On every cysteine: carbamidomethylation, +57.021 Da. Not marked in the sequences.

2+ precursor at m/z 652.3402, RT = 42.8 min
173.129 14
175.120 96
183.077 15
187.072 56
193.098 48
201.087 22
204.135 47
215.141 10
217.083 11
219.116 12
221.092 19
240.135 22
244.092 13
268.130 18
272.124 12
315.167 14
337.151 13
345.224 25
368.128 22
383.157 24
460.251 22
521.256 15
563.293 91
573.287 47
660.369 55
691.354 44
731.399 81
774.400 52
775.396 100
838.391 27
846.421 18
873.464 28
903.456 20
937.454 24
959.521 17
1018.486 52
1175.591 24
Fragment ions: {"204.135": "y2 +GK", "521.256": "y5 +STE", "731.399": "y7 +PL", "846.421": "y8 +D", "959.521": "y9 +I", "1175.591": "y11 +SE", "573.287": "b5", "315.167": "y3-H2O"}
Peptide: KSEIDPLSTEGK
Match probability: 99%
Mods: none; Calculated monoisotopic mass: 1302.6667 Da; Error: -0.7 ppm; Share of listed intensity explained: 21%; Backbone bonds with an ion: 6 of 11; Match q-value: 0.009; Protein: ABC transporter (THAPSDRAFT_22016, B8BWG8); Protein positions: 1446-1457; Observed mass: 1302.666 Da; Order not fixed by the main ion series: S2-E3, P6-L7, S8-E10, G11-K12

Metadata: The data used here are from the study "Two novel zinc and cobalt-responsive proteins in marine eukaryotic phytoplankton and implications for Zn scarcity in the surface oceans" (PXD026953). Sample conditions: organism: Thalassiosira pseudonana; strain: CCMP1335; material: whole cells; treatment: cobalt added (no zinc); time: log phase; medium: EDTA-buffered trace metal seawater medium. Proteolysis was carried out with trypsin. Spectrometer: Q Exactive.